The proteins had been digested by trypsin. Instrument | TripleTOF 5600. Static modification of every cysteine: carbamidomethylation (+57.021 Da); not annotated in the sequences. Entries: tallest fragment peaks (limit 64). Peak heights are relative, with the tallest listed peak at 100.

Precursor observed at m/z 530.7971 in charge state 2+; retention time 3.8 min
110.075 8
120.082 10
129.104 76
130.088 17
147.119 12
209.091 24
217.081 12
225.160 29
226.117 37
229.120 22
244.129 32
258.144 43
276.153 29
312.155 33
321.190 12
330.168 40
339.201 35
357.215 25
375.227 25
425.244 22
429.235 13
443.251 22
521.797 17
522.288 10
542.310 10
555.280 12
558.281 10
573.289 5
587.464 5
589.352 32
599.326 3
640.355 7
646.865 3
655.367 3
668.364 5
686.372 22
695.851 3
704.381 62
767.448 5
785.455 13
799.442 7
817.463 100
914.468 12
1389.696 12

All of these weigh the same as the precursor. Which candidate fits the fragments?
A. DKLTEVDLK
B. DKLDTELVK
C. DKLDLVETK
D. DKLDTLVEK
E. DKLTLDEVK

Answer: D
Matched b and y ions stand at 7 for A, 7 for B, 6 for C, 11 for D and 7 for E.

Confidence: 99%
Fragment annotation: {"276.153": "y2", "375.227": "y3", "589.352": "y5", "704.381": "y6", "817.463": "y7", "244.129": "b2", "357.215": "b3", "573.289": "b5", "686.372": "b6", "785.455": "b7", "914.468": "b8", "130.088": "y1-NH3", "258.144": "y2-H2O", "799.442": "y7-H2O", "226.117": "b2-H2O", "339.201": "b3-H2O", "555.280": "b5-H2O", "668.364": "b6-H2O", "521.797": "parent-H2O^2+", "522.288": "parent-NH3^2+", "217.081": "DT internal", "312.155": "LDT-H2O internal", "330.168": "LDT internal", "429.235": "DTLV internal", "443.251": "LDTL internal"}